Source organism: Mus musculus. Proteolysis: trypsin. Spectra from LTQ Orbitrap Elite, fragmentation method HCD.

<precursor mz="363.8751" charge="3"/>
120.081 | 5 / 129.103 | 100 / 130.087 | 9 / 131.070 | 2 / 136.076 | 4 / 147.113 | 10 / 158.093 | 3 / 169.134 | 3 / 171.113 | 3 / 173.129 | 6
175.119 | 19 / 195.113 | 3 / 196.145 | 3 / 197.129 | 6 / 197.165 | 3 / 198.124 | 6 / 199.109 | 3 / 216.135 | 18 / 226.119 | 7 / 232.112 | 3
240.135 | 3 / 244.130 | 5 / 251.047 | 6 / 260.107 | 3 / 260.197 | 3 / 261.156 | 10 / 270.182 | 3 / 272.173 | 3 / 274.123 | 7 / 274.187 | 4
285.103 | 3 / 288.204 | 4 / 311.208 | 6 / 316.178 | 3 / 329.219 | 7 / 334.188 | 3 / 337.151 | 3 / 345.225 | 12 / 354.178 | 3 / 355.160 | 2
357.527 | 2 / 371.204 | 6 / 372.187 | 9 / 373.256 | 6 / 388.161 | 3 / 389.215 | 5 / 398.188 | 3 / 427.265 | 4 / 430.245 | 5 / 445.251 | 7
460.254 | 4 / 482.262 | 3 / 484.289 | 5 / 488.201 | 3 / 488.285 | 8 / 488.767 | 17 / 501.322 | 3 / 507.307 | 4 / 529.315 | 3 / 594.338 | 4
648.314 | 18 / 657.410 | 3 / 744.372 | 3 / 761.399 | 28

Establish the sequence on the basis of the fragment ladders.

The precursor, m/z 363.8751 with charge state 3+, has neutral mass 1088.603 Da.

Here is the y series, read from the C-terminus and starting from water plus a proton (19.018):
y1 147.113: +128.095 = K
y2 261.156: +114.043 = N
y3 389.215: +128.059 = Q
y4 488.285: +99.070 = V
y5 648.314: +160.029 = C(+57.02)
y6 761.399: +113.085 = L/I
Last y ion to whole peptide (MH+): 328.21 = an unassigned stretch

The steps fix [328.21 Da]LC[+57.0215]VQNK, where a mass stands for residues that they leave open. Any L could be I.

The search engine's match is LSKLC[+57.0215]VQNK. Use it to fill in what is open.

Gap 328.21 -> LSK (328.211)
The peptide's calculated mass is 1088.601 Da.

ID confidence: confident
Ions assigned: y(1) (147.11), y(2) (261.16), y(3) (389.22), y(3)^2+ (195.11), y(4) (488.29), y(5) (648.31), y(6) (761.40), y(7)^2+ (445.25), y(8)^2+ (488.77), b(3) (329.22), y(1)-H2O (129.10), y(1)-NH3 (130.09), y(2)-NH3 (244.13), y(3)-H2O (371.20), y(3)-NH3 (372.19), y(6)-NH3 (744.37), b(3)-H2O (311.21), a(2) (173.13)